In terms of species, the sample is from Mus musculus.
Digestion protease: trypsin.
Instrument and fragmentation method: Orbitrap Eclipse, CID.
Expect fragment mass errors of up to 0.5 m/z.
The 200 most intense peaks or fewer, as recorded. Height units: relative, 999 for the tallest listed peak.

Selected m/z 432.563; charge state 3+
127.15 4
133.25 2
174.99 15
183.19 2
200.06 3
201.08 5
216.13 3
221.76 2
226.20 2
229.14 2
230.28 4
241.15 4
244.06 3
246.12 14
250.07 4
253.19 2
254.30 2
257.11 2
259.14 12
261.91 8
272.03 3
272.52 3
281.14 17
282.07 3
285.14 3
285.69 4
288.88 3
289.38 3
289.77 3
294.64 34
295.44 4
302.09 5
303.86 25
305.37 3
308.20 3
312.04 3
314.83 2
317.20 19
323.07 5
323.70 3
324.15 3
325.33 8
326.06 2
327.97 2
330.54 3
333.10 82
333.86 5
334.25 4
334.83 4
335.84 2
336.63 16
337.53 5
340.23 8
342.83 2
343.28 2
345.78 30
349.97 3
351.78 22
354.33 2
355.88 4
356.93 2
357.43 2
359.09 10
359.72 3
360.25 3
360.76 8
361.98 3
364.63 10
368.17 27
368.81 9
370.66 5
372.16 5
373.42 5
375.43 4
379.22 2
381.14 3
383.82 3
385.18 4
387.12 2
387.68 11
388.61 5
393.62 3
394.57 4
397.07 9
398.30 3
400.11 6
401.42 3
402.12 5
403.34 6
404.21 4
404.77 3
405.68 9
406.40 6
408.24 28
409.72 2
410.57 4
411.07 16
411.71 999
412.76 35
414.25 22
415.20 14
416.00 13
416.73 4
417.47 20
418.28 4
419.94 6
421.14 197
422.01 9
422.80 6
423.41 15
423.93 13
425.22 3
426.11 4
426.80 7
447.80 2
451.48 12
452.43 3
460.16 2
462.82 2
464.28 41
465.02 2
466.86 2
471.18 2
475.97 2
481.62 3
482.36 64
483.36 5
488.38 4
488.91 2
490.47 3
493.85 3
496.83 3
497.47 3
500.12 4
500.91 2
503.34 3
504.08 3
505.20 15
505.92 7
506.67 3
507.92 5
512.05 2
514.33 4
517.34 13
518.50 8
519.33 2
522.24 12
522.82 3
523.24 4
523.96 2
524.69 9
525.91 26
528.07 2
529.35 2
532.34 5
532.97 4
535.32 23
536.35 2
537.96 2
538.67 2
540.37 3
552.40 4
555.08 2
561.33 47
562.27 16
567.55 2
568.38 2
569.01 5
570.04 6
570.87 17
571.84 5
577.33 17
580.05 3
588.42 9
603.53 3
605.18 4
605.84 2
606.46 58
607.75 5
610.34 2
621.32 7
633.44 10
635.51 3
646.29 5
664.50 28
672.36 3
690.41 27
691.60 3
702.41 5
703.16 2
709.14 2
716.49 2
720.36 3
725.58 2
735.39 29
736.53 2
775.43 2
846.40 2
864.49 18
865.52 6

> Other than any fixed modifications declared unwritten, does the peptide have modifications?
Yes. To be listed: a TMTpro tag on the N-terminus.

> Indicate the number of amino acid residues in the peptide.
A total of 9 residues.

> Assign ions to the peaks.
y3 = 333.10; y5 = 561.33; y6 = 690.41; y6^2 = 345.78; b2 = 535.32; b3 = 606.46; b4 = 735.39; b4^2 = 368.17; b6^2 = 482.36; b7^2 = 525.91; y4-H2O = 414.25; b2 M+1 = 536.35; y5 M+1 = 562.27; y6 M+1 = 691.60; b4 M+1 = 736.53

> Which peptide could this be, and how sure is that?
(tmtpro)-ETAEEVSAR, 0.99

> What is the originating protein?
Microtubule-associated protein 2 (Map2, P20357), residues 85 to 93.